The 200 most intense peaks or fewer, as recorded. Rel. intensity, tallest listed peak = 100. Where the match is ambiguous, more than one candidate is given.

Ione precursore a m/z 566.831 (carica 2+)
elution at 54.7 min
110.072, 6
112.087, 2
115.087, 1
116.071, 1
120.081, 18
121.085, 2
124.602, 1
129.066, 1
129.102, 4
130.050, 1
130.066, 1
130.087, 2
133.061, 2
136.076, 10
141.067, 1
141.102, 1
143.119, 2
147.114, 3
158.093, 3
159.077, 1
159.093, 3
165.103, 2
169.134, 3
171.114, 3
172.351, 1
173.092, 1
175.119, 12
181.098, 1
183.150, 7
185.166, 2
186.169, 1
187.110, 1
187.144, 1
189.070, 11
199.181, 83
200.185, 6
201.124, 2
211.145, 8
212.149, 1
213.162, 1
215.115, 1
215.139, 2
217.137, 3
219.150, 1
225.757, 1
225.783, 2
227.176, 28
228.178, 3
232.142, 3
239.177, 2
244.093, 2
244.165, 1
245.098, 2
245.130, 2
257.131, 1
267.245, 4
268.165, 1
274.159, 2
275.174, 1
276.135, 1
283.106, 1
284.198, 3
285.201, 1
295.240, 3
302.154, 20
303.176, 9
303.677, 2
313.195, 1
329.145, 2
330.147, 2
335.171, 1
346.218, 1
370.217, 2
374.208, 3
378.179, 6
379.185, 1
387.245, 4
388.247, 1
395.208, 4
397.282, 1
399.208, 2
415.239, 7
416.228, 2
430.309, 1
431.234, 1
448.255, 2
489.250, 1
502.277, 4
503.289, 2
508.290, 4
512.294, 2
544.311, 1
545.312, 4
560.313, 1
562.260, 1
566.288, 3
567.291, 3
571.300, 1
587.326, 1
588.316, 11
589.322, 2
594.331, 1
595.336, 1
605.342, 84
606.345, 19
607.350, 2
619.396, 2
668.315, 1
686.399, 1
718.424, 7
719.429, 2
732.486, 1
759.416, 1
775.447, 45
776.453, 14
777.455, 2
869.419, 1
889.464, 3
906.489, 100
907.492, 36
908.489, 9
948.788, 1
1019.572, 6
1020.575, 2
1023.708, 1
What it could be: {"LIMGLPLYGR": 0.99}
Modified residues: none; Formula: C53H89N13O12S; Calculated mass: 1131.6474 Da; Explained intensity: 80%
Peak assignments: y(1) 175.119; y(2) 232.142; y(3) 395.208; y(4) 508.290; y(5) 605.342; y(5)++ 303.176; y(6) 718.424; y(7) 775.447; y(8) 906.489; y(9) 1019.572; b(2) 227.176; b(4) 415.239; y(1)-NH3 158.093; y(2)-NH3 215.115; y(3)-NH3 378.179; y(5)-NH3 588.316; y(8)-NH3 889.464; a(2) 199.181; a(4) 387.245; int(GL-CO) 143.119; int(GL) 171.114; int(LP-CO) 183.150; int(MG) 189.070; int(LP) 211.145; int(IM-CO) 217.137; int(IM) 245.130; int(GLP) 268.165; int(IMG) 302.154; int(PLY) 374.208; int(MGLP) 399.208; int(PLYG) 431.234; imm R-NH3 112.087; imm Y 136.076; a(2) M+1 200.185; int(LP) M+1 212.149; b(2) M+1 228.178; y(5)++ M+1 303.677; y(3)-NH3 M+1 379.185; a(4) M+1 388.247; y(5)-NH3 M+1 589.322; y(5) M+1 606.345; y(5) M+2 607.350; y(6) M+1 719.429; y(7) M+1 776.453; y(7) M+2 777.455; y(8) M+1 907.492; y(8) M+2 908.489; y(9) M+1 1020.575

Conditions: Protein cleavage by trypsin. Precursor fragmentation: HCD.